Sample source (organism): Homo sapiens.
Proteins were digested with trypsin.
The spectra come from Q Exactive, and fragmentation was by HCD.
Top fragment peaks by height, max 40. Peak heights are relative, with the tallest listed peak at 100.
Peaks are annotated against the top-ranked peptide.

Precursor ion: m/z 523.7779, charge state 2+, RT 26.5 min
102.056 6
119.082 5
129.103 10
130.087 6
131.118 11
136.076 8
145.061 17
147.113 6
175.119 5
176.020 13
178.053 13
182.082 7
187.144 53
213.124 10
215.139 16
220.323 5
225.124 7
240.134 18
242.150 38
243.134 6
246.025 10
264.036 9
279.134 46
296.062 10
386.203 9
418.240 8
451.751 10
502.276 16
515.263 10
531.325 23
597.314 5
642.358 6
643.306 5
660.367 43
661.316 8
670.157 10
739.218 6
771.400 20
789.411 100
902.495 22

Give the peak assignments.
y1 147.113; y3 418.240; y4 531.325; y5 660.367; y6 789.411; y7 902.495; y7++ 451.751; b1 145.061; y1-H2O 129.103; y1-NH3 130.087; y5-H2O 642.358; y6-H2O 771.400; y6-H2O++ 386.203; b2-H2O 240.134; precursor-NH3++ 515.263; int(IE-CO) 215.139; int(IE-H2O) 225.124; int(IE) 243.134; imm(E) 102.056

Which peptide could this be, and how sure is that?
[+43.0058]-TIEELRDK
Posterior probability: 0.90